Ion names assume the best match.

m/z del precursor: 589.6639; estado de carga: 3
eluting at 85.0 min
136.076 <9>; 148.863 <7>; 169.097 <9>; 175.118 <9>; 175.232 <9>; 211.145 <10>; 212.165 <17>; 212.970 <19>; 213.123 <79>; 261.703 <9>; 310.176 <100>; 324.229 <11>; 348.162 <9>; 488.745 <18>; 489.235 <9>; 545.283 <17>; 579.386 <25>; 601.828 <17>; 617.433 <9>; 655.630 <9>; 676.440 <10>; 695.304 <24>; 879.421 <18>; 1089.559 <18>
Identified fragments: 213.123 y2 +PP; 310.176 y3 +P; 695.304 b6; 879.421 b8 +LA; 1089.559 b10 +PL; 169.097 int(AP); 211.145 int(PL); 324.229 int(PLL); 579.386 int(PLLLAA)
Sequence: FALTM[+15.9949]DLAPLLLAAPPP
ID confidence: 90%
Also possible: none in contention
Modifications: oxidation on M5
Formula: C84H135N17O22S
Monoisotopic mass: 1765.9688 Da
Share of listed intensity explained: 63%
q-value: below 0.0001

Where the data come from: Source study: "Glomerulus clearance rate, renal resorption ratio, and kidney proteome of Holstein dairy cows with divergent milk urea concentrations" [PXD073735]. Species of origin: Bos taurus. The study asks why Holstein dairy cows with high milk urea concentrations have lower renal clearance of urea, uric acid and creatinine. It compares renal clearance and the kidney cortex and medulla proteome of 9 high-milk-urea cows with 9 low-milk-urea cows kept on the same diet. Recorded for this sample: strain: German Holstein; material: kidney cortex and medulla; medium: total mixed ration, 15% crude protein. Enzyme used for proteolysis: trypsin. Tandem mass spectra were obtained on Q Exactive HF.